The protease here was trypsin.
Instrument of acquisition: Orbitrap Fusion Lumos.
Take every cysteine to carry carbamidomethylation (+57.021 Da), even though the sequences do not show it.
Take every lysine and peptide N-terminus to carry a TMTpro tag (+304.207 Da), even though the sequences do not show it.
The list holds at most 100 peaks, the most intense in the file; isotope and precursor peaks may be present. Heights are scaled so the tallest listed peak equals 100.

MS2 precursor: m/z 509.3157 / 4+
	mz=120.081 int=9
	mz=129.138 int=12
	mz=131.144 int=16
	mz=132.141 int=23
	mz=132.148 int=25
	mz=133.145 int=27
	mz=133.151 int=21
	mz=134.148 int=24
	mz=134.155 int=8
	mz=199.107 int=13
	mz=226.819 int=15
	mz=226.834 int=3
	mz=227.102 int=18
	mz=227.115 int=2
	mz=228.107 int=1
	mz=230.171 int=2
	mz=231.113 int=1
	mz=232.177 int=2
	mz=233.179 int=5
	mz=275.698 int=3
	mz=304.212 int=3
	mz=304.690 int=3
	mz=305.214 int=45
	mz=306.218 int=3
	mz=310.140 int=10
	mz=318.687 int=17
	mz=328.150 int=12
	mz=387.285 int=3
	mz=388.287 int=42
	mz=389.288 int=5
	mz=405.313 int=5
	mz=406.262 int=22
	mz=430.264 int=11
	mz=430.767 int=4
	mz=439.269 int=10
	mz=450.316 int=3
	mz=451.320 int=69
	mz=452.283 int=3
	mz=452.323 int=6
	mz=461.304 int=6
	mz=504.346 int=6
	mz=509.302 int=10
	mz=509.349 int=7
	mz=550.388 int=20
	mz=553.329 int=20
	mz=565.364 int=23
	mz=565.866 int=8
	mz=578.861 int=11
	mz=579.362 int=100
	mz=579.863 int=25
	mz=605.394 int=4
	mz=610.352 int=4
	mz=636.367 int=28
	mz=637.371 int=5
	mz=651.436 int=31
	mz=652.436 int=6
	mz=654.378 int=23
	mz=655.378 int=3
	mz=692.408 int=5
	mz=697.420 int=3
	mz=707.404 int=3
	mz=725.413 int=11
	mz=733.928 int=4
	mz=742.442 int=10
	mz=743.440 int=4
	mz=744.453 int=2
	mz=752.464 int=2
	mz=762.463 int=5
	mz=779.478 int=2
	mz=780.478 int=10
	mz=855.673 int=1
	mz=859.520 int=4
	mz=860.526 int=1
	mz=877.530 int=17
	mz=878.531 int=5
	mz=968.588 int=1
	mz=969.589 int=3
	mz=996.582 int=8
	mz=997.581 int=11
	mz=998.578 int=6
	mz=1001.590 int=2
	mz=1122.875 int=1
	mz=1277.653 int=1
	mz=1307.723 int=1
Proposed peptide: TFTAKPETVK (confidence 99%)
Chemical formula: C75[13C]21H159N15[15N]6O25
Monoisotopic mass: 2033.2343 Da
Error: -0.3 ppm
Backbone bonds with an ion: 9 of 9
Observed mass: 2033.234 Da
Fragment annotation:
| m/z | ion |
|---|---|
| 451.320 | y1 |
| 550.388 | y2 |
| 275.698 | y2++ |
| 651.436 | y3 |
| 780.478 | y4 |
| 877.530 | y5 |
| 439.269 | y5++ |
| 406.262 | b1 |
| 553.329 | b2 |
| 654.378 | b3 |
| 725.413 | b4 |
| 579.362 | b5++ |
| 692.408 | b7++ |
| 762.463 | y4-H2O |
| 859.520 | y5-H2O |
| 430.264 | y5-H2O++ |
| 636.367 | b3-H2O |
| 707.404 | b4-H2O |
| 733.928 | b8-H2O++ |
| 697.420 | a4 |
| 199.107 | int PE-CO |
| 227.102 | int PE |
| 310.140 | int PET-H2O |
| 328.150 | int PET |
| 504.346 | int AK |
| 605.394 | int TAK |
| 752.464 | int FTAK |
| 120.081 | imm(F) |
| 305.214 | whole tag |
| 129.138 | reporter ion |
| 131.144 | reporter ion |
| 132.141 | reporter ion |
| 132.148 | reporter ion |
| 133.145 | reporter ion |
| 133.151 | reporter ion |
| 134.148 | reporter ion |
| 134.155 | reporter ion |
| 228.107 | int PE M+1 |
| 306.218 | whole tag M+1 |
| 430.767 | y5-H2O++ M+1 |
| 452.323 | y1 M+1 |
| 579.863 | b5++ M+1 |
| 637.371 | b3-H2O M+1 |
| 652.436 | y3 M+1 |
| 655.378 | b3 M+1 |
| 860.526 | y5-H2O M+1 |
| 878.531 | y5 M+1 |